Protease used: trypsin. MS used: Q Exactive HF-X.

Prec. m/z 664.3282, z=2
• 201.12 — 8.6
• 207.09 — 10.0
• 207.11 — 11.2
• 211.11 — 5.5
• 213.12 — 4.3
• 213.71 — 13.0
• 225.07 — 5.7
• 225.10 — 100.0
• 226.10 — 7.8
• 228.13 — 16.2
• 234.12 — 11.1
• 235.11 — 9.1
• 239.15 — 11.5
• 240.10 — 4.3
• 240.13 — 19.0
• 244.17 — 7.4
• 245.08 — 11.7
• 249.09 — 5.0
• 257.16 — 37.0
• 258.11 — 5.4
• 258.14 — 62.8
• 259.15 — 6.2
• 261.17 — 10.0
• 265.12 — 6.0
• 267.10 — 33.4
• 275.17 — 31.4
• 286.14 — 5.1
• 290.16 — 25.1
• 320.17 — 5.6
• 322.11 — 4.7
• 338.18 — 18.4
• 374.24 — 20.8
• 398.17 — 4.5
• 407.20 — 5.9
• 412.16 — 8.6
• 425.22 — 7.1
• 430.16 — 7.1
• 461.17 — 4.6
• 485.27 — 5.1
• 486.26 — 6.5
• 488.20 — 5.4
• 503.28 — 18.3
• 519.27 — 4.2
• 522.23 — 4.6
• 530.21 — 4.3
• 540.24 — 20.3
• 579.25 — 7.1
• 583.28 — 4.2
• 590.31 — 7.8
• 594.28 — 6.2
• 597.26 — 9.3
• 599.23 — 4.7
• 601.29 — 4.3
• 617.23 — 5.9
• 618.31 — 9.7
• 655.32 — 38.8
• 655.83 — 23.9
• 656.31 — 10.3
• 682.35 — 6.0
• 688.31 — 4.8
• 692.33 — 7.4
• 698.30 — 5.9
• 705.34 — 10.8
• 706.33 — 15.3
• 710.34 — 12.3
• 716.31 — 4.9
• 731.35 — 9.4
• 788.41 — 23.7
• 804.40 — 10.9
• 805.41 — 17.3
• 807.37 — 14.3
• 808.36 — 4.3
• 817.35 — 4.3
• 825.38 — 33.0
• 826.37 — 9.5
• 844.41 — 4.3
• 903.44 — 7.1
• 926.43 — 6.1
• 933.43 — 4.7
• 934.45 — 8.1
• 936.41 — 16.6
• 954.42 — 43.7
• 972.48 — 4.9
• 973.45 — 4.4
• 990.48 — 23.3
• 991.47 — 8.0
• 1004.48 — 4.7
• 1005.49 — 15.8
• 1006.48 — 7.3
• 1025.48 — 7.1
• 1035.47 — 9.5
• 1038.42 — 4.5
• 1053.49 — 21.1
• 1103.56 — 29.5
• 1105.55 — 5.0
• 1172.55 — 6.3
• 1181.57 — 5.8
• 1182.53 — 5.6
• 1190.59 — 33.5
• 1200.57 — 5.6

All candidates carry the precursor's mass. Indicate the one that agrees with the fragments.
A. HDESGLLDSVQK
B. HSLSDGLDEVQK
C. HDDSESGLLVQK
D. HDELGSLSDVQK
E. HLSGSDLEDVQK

B = HSLSDGLDEVQK. Matches (b and y ions) = 5 for A, 18 for B, 5 for C, 5 for D and 10 for E.

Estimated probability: 0.99
Annotation:
275.17,y2
374.24,y3
503.28,y4
618.31,y5
788.41,y7
903.44,y8
990.48,y9
1103.56,y10
1190.59,y11
225.10,b2
338.18,b3
425.22,b4
540.24,b5
597.26,b6
710.34,b7
825.38,b8
954.42,b9
1053.49,b10
257.16,y2-H2O
258.14,y2-NH3
485.27,y4-H2O
486.26,y4-NH3
601.29,y5-NH3
972.48,y9-H2O
973.45,y9-NH3
207.09,b2-H2O
320.17,b3-H2O
407.20,b4-H2O
522.23,b5-H2O
579.25,b6-H2O
692.33,b7-H2O
807.37,b8-H2O
936.41,b9-H2O
1035.47,b10-H2O
682.35,a7
655.32,precursor-H2O(2+)
286.14,DGL internal